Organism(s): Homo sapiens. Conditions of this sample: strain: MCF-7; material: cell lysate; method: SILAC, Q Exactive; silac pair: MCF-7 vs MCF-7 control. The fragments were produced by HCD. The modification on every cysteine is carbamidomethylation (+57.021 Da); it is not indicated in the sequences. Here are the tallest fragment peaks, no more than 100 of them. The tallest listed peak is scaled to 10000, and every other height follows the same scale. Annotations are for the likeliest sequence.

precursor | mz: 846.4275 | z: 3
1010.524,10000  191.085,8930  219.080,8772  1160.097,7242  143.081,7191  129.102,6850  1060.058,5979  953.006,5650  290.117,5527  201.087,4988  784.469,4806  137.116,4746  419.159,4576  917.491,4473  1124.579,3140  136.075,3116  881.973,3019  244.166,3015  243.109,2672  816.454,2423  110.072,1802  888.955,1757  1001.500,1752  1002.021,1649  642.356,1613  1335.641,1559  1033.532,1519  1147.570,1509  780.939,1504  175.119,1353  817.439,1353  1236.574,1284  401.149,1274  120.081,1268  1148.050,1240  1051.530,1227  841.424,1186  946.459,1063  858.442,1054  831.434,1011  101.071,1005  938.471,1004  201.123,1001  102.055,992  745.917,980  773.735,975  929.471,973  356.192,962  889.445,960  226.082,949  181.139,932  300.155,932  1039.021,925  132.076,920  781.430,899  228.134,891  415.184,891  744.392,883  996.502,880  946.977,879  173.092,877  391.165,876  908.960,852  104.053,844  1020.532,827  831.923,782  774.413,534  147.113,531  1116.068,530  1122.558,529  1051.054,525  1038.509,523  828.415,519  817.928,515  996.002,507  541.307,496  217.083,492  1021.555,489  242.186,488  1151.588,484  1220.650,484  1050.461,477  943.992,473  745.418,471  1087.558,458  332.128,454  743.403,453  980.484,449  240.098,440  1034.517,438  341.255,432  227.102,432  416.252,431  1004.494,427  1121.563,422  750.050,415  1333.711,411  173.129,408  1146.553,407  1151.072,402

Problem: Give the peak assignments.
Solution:
147.113: y1
244.166: y2
784.469: y7
1333.711: y12
745.418: y13++
780.939: y14++
816.454: y15++
881.973: y16++
917.491: y17++
953.006: y18++
1010.524: y19++
1060.058: y20++
1124.579: y21++
1160.097: y22++
773.735: y22+++
219.080: b2
290.117: b3
419.159: b4
129.102: y1-H2O
541.307: y10-H2O++
1051.054: y20-H2O++
1116.068: y21-NH3++
1151.588: y22-NH3++
401.149: b4-H2O
191.085: a2
391.165: a4
143.081: internal AA
173.092: internal AE-CO
173.129: internal SI-CO
201.087: internal AE
201.123: internal SI
227.102: internal EP
300.155: internal AEV
332.128: internal MAE
415.184: internal AEVD
102.055: imm. E
104.053: imm. M
110.072: imm. H

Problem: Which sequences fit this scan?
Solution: SMAEVDAAMAARPHSIDGRVVEPK 99%